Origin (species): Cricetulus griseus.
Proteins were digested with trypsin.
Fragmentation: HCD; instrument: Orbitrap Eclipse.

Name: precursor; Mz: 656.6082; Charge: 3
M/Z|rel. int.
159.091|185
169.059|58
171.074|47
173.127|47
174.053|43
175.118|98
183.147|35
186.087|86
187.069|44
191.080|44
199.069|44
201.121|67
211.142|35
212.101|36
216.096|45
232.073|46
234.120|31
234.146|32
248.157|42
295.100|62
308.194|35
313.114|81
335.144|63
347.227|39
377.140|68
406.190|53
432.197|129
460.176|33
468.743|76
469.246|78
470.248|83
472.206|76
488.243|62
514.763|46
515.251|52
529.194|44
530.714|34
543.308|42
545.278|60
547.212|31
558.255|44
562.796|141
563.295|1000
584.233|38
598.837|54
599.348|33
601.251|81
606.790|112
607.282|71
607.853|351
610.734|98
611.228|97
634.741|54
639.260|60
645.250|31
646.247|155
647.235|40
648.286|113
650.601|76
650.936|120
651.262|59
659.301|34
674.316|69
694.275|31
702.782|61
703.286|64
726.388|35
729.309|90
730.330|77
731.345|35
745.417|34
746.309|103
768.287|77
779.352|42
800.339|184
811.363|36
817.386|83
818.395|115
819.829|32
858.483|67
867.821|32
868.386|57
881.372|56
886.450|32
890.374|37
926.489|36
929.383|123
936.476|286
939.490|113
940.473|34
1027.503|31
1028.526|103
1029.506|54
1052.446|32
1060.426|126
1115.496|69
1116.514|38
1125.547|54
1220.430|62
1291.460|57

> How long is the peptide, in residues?
Residues: 16.

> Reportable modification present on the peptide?
Yes, the following: carbamidomethylation on C8 and carbamidomethylation on C15.

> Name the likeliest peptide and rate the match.
1. QSNFSLAC(cam)MEAQEHC(cam)R: near certain

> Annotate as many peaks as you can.
800.339 y6+; 646.247 y10++; 1060.426 y8+; 929.383 y7+; 650.936 prec-NH3+++; 746.309 y12++; 610.734 y9++; 175.118 y1+; 729.309 y5+; 313.114 b3-NH3+; 601.251 y4+; 650.601 prec-H2O+++; 472.206 y3+; 703.286 y11++ isotope; 335.144 y2+; 1220.430 y9+; 702.782 y11++; 216.096 b2+; 199.069 b2-NH3+; 584.233 y4-NH3+; 890.374 b8-H2O+; 731.345 b7-NH3+; 659.301 b6-H2O+; 530.714 y8++; 460.176 b4-NH3+; 819.829 y13++; 694.275 y11-NH3++; 547.212 b5-NH3+

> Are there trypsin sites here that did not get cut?
No.

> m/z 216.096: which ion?
m/z 216.096 is due to b2+, that is, the first 2 residues (QS), charge 1+.